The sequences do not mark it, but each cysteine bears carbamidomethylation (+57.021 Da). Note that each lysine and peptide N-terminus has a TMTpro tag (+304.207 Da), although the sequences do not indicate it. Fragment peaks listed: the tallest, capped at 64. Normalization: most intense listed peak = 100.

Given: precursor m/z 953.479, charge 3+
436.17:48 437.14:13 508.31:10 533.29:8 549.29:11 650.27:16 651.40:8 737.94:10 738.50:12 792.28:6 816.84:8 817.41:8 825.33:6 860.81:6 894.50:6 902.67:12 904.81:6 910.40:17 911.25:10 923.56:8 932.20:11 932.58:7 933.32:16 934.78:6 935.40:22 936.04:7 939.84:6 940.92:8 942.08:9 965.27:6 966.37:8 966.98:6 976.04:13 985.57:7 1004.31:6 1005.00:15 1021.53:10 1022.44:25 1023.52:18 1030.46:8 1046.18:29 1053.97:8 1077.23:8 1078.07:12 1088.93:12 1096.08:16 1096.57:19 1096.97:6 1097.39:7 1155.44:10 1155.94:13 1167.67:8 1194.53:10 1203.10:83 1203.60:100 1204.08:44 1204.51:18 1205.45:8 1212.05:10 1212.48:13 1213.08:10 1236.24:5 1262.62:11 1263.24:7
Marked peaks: 1203.10 = b21-H2O²⁺, 436.17 = y3, 1022.44 = y9, 1023.52 = y9 iso1, 650.27 = y5, 1096.08 = b19-H2O²⁺, 1005.00 = b17²⁺, 1212.48 = b21²⁺, 437.14 = y3 iso1, 1155.94 = b20²⁺, 1262.62 = b22²⁺ or y12-NH3, 549.29 = y4, 1021.53 = b6, 651.40 = y5 iso1, 816.84 = b13-H2O²⁺, 533.29 = b2, 792.28 = b4, 965.27 = y8
Ranking:
  DIQMTQSPSSLSASVGDTVTITCR (strong, 90%)
Elemental formula: C111[13C]7H201N31[15N]2O44S2 | Theoretical neutral mass: 2857.4122 Da | Share of listed intensity explained: 36% | Bonds covered: 9 of 23 | Observed mass: 2857.415 Da | Residues whose order the peaks leave open: D1-I2, Q3-M4, T5-Q6, S7-V15, T18-V19, T22-R24

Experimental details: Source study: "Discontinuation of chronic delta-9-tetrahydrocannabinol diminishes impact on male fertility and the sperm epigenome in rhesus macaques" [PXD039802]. Sample organism: Macaca mulatta. Protease used: trypsin. Data acquired on Orbitrap Fusion. Fragments were measured at unit resolution, so match them within 0.5 m/z.